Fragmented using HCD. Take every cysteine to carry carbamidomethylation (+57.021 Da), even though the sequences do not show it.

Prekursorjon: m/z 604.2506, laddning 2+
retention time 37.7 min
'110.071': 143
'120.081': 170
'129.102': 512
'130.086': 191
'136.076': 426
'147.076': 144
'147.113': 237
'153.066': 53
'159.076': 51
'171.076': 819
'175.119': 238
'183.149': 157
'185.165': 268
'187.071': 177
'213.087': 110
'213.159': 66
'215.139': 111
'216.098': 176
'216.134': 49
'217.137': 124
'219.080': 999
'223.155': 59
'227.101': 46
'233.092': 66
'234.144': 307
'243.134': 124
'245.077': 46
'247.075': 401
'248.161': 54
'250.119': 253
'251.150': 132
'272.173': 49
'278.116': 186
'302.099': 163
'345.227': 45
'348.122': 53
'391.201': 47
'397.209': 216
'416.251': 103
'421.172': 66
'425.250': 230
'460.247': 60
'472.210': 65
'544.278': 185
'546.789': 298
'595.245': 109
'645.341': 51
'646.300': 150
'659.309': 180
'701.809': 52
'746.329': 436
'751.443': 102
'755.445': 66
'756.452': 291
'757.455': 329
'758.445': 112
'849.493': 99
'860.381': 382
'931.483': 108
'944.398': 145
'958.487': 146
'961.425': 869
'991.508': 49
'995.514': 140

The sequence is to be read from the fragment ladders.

A precursor at m/z 604.2506 with charge 2+ means a neutral mass of 1206.487 Da.

The y ladder begins at 19.018 (water plus a proton) and is read from the C-terminus:
y1 147.113: +128.095 = K
y2 234.144: +87.031 = S
y3 397.209: +163.065 = Y
y4 544.278: +147.069 = F
y5 659.309: +115.031 = D
y6 746.329: +87.020 = S
y7 860.381: +114.052 = N
y8 961.425: +101.044 = T
How far from the last y ion to MH+? 246.07 = a gap that fits D + M (order open)

Reading the b ions from the N-terminus, with a proton (1.007) as the start:
b2 247.075: +246.068 = a gap that fits D + M (order open)
b3 348.122: +101.047 = T

What the steps support is <246.068>TNSDFYSK; they leave the rest open.

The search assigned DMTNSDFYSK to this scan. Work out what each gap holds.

DM accounts for the 246.068 gap (calc. 246.067).
Its calculated mass is 1206.486 Da, and the precursor gives 1206.487.

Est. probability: 99%
Fragment assignments:
a2 219.080
y8 961.425
y1-H2O 129.102
y6 746.329
imm Y 136.076
b2 247.075
y7 860.381
y2 234.144
y1 147.113
y3 397.209
y1-NH3 130.086
y4 544.278
y5 659.309
int. TN 216.098
imm F 120.081
y8-NH3 944.398
parent-H2O^2 595.245
y8-H2O^2 472.210
b3 348.122
y2-H2O 216.134